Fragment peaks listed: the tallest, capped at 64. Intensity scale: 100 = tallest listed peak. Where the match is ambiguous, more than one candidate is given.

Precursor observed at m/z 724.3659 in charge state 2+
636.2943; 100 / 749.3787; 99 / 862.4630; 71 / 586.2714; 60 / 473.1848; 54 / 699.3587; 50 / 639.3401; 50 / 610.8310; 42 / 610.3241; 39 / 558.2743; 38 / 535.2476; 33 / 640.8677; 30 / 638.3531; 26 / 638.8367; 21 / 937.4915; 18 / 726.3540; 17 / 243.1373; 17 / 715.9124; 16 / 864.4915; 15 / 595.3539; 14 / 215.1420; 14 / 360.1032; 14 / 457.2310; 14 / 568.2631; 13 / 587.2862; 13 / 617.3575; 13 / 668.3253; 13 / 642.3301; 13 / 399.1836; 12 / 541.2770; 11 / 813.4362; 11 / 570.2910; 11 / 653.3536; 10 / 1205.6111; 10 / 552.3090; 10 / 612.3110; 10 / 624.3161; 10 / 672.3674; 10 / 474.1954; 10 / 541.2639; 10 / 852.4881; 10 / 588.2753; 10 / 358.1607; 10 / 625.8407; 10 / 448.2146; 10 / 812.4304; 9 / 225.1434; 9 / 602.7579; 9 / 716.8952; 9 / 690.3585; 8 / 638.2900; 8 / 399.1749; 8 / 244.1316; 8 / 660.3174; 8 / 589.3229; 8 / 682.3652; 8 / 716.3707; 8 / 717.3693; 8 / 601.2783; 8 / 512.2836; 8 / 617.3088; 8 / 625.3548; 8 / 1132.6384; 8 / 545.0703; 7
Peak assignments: y(4) at 448.2146; y(5) at 535.2476; y(6) at 636.2943; y(7) at 749.3787; y(8) at 862.4630; y(11) at 1205.6111; b(3) at 358.1607; b(4) at 473.1848; b(5) at 586.2714; b(6) at 699.3587; b(5)-H2O at 568.2631; a(2) at 215.1420; a(5) at 558.2743; int(EDD) at 360.1032; int(DDIL) at 457.2310
Possible peptides:
1. LEDDILITSEGSR, 99%
Modifications: none
Calculated monoisotopic mass: 1446.7202 Da
Mass error: -2.0 ppm
Cleavages seen: 8 of 12
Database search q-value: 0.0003
Observed mass: 1446.717 Da
Order taken from the database: L1-E2, E10-R13

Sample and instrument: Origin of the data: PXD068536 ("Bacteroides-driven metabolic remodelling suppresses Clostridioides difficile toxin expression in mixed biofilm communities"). The sample originates from Phocaeicola dorei CL02T00C15. Experimental condition: strain: CL02T00C15; medium: SAB+ broth. Digestion was done with trypsin. The experiment used timsTOF Pro as its mass spectrometer.